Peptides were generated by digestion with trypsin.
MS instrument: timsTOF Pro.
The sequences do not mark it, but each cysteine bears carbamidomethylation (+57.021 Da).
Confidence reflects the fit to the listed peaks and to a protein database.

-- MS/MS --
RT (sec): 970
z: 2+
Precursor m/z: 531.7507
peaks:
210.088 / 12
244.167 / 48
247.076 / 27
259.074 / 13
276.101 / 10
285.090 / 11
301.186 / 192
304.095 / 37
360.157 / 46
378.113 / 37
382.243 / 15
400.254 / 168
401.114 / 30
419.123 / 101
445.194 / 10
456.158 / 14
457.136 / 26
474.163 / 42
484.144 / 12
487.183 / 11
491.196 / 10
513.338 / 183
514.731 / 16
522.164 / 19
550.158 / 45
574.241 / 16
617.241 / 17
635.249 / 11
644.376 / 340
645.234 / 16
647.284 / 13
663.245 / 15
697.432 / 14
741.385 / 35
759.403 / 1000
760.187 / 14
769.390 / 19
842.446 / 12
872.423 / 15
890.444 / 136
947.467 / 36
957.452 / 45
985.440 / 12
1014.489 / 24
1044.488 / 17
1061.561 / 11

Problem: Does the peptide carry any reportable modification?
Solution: No modifications to list.

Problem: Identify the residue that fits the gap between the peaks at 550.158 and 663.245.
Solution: Gap 113.087: leucine or isoleucine (L/I), residue mass 113.084.

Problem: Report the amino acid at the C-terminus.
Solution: The residue is lysine (K).

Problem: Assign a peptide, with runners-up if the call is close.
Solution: DGMDMIVGPK
Confidence: confident
Runners-up: none close

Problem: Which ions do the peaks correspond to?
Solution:
- 244.167: y2+ +PK
- 301.186: y3+ +G
- 400.254: y4+ +V
- 513.338: y5+ +I
- 644.376: y6+ +M
- 759.403: y7+ +D
- 890.444: y8+ +M
- 947.467: y9+ +G
- 304.095: b3+ +DGM
- 419.123: b4+ +D
- 550.158: b5+ +M
- 663.245: b6+ +I
- 382.243: y4-H2O+
- 401.114: b4-H2O+
- 645.234: b6-H2O+
- 276.101: a3+
- 522.164: a5+
- 635.249: a6+
- 247.076: int. MD
- 360.157: int. DMI
- 378.113: int. MDM
- 491.196: int. MDMI

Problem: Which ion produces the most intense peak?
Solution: Peak at m/z 759.403, assigned y7+: the last 7 residues (DMIVGPK), charge 1+.

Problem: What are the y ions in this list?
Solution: y2, y3, y4, y5, y6, y7, y8 and y9.